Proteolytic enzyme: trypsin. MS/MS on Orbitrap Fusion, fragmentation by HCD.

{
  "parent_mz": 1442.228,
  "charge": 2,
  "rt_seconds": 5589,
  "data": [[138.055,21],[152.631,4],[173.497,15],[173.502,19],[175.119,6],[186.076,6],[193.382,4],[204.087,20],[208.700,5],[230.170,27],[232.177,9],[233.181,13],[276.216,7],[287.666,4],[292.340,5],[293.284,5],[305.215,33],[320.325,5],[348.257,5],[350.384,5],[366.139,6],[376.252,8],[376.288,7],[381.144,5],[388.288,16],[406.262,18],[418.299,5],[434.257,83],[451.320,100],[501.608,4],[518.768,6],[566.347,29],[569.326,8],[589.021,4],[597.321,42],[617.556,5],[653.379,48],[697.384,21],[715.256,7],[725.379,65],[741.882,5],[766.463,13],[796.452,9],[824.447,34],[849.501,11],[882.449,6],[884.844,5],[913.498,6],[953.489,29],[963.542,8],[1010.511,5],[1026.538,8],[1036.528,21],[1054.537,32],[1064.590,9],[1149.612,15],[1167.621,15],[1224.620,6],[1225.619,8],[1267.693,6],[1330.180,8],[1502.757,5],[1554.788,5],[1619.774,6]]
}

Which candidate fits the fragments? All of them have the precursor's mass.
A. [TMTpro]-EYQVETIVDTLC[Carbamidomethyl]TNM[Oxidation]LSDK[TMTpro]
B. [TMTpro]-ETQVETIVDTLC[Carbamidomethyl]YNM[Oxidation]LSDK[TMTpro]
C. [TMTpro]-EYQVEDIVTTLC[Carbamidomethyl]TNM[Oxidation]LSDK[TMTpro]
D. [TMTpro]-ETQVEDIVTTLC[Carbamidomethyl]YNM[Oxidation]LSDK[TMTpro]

Answer A: [TMTpro]-EYQVETIVDTLC[Carbamidomethyl]TNM[Oxidation]LSDK[TMTpro]. Matches (b and y ions) = 14 for A, 7 for B, 12 for C and 7 for D.

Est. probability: 99%
Peak labels: 451.320 [y1 +K[TMTpro]], 566.347 [y2 +D], 653.379 [y3 +S], 766.463 [y4 +L], 913.498 [y5 +M[Oxidation]], 1502.757 [y10], 1225.619 [y18(2+)], 434.257 [b1 +[TMTpro]-E], 597.321 [b2 +Y], 725.379 [b3 +Q], 824.447 [b4 +V], 953.489 [b5 +E], 1054.537 [b6 +T], 1167.621 [b7 +I], 849.501 [y5-64], 963.542 [y6-64], 1010.511 [y6-17], 1064.590 [y7-64], 1224.620 [y8-64], 1036.528 [b6-18], 1149.612 [b7-18], 406.262 [a1], 569.326 [a2], 697.384 [a3], 796.452 [a4], 1026.538 [a6], 305.215 [cleaved tag]